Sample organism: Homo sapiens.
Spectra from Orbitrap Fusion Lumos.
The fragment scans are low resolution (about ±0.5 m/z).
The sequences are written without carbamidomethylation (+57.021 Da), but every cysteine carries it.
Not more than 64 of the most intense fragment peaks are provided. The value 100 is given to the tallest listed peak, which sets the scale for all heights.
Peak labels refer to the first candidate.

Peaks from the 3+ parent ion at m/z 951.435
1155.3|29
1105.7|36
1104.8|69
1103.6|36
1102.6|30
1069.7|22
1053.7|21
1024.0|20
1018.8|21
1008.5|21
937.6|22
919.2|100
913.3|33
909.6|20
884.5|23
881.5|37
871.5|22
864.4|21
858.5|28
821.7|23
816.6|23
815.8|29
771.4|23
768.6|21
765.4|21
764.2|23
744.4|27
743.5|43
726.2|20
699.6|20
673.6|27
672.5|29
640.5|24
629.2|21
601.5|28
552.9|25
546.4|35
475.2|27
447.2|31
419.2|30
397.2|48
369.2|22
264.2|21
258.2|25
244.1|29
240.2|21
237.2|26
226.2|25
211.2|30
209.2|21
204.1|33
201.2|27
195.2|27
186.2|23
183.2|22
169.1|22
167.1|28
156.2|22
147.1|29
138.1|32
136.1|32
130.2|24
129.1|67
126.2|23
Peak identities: y1-H2O 129.1, Y immonium 136.1, y2^2 138.1, y1 147.1, a2 183.2, b2 211.2, y2-NH3 258.2, y4 419.2, b4 447.2, b5 546.4, y18^3 or y7-H3PO4 672.5, y8-H3PO4 743.5, y8-H3PO4 13C 744.4, y9-H3PO4 858.5, b15^2 884.5, y17-H3PO4^2 or a8 909.6, prec-H3PO4^3 919.2, b8 937.6
Suggested sequence: LPVHVYEVDEEVDKDEDAAS[+79.9663]LGSQK (95%)
Modifications: phosphorylation on S20 | Chemical formula: C119H187N30O49P | Matched intensity: 34% | Cleavages seen: 8 of 24 | Organism: Homo sapiens | Precursor neutral mass: 2851.283 Da